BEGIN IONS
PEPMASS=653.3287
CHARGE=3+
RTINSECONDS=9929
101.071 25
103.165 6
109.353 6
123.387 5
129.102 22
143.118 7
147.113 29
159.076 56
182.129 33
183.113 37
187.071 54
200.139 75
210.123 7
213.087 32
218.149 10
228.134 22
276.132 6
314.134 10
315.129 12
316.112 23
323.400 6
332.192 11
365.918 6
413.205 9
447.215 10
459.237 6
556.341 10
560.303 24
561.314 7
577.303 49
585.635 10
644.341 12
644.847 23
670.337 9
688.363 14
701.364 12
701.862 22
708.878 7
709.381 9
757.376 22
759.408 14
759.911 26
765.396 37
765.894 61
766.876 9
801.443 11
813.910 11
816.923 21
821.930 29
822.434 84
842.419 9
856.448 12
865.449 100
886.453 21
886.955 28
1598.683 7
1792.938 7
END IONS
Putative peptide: DAQ[Deamidated]LQNARC[Carbamidomethyl]VLQIDNAK (0.75); else DAQLQ[Deamidated]NARC[Carbamidomethyl]VLQIDNAK (0.15); else DAQLQN[Deamidated]ARC[Carbamidomethyl]VLQIDNAK (0.10)
The site of the modification is ambiguous.
From protein: Keratin, type I cytoskeletal 20 (KRT20, P35900)
Location: 133-149
Observed mass: 1956.964 Da
Peaks accounted for (best match): 101.071 = Imm-Q; 129.102 = y1-H2O; 147.113 = y1; 159.076 = a2; 187.071 = b2; 200.139 = y2-H2O; 218.149 = y2; 316.112 = b3; 332.192 = y3; 447.215 = y4; 560.303 = y5; 644.341 = y11++; 688.363 = y6; 701.364 = y12++; 765.396 = y13++; 765.894 = y13++ iso1; 801.443 = y7; 813.910 = b14++; 821.930 = y14++; 886.453 = y15++; 886.955 = y15++ iso1

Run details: Sample origin: Homo sapiens. Sample details: material: colorectal tissue, microdissected cells (FFPE); clinical group: normal mucosa. Digestion enzyme: trypsin. The method of fragmentation was HCD.